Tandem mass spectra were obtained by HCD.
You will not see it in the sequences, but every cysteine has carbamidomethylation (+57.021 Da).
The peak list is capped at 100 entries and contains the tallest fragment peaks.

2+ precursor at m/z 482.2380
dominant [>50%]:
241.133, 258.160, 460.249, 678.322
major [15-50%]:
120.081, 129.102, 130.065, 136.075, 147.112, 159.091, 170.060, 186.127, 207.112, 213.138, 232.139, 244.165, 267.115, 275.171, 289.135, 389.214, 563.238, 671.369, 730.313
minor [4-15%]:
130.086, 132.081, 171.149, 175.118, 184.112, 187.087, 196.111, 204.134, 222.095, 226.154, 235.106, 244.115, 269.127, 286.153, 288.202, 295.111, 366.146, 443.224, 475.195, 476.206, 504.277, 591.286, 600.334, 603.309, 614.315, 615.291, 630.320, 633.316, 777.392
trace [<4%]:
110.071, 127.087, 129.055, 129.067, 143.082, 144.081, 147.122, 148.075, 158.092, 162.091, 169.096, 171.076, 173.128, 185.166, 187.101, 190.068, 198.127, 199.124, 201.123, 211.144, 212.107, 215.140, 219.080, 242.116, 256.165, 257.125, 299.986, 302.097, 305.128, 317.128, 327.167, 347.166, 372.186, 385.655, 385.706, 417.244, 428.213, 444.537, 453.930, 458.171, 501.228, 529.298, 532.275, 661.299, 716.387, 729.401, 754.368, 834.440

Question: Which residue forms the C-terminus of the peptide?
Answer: Residue: lysine (K).

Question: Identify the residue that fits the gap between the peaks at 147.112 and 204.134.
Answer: The gap amounts to 57.022; the matching residue is glycine (G) at residue mass 57.021.

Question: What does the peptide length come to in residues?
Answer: 9 residues long.

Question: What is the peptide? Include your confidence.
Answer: WVSMANAGK (0.99)

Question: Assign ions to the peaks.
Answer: {"129.10": "y1-H2O", "130.09": "y1-NH3", "147.11": "y1", "159.09": "imm W", "204.13": "y2", "257.13": "int ANA", "258.16": "a2", "275.17": "y3", "286.15": "b2", "317.13": "int MAN", "372.19": "y4-NH3", "389.21": "y4", "443.22": "y5-NH3", "460.25": "y5", "591.29": "y6", "661.30": "y7-NH3", "678.32": "y7", "777.39": "y8"}